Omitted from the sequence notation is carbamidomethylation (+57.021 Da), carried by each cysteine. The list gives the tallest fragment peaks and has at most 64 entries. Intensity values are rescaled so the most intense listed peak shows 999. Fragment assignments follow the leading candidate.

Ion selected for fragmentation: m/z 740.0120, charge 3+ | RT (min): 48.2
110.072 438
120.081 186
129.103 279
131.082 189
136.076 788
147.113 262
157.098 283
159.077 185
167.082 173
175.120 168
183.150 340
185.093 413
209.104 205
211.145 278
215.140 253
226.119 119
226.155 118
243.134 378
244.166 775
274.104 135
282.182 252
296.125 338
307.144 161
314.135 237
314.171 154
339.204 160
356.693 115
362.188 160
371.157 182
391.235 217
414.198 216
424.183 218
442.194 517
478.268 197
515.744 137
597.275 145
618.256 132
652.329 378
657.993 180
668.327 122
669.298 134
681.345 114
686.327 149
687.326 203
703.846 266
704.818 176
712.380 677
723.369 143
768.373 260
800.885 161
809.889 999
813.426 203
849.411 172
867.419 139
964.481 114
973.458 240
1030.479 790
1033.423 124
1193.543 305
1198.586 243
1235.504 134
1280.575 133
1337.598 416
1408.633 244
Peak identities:
147.113,y1 +K
244.166,y2 +P
391.235,y3 +F
478.268,y4 +S
712.380,y6 +PH
356.693,y6++
813.426,y7 +T
973.458,y8 +C
1030.479,y9 +G
515.744,y9++
1193.543,y10 +Y
597.275,y10++
1280.575,y11 +S
1337.598,y12 +G
669.298,y12++
1408.633,y13 +A
704.818,y13++
809.889,y15++ +PL
687.326,y20+++
159.077,b2 +AS
129.103,y1-H2O
226.155,y2-H2O
800.885,y15-H2O++
131.082,a2
157.098,internal-SP-CO
167.082,internal-SP-H2O
183.150,internal-PL-CO
185.093,internal-SP
211.145,internal-PL
226.119,internal-GAP
274.104,internal-SEG
282.182,internal-APL
296.125,internal-PSE-H2O
314.135,internal-PSE
339.204,internal-GAPL
371.157,internal-PSEG
442.194,internal-PSEGA
110.072,H immonium
120.081,F immonium
136.076,Y immonium
Candidate peptides:
#1 ASPSEGAPLAGSYGCTPHSFPK	very strong
PTMs: only the fixed ones | Error: -0.9 ppm | Backbone bonds with an ion: 14 of 21 | Source protein: La-related protein 1B (LARP1B, Q659C4) | Location: 672-693 | Species: Homo sapiens | Measured neutral mass: 2217.014 Da | Stretches of unproven order: A1-S2, P3-A7, P8-L9, P17-H18

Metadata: Organism of origin: Homo sapiens. Fragmentation used: HCD.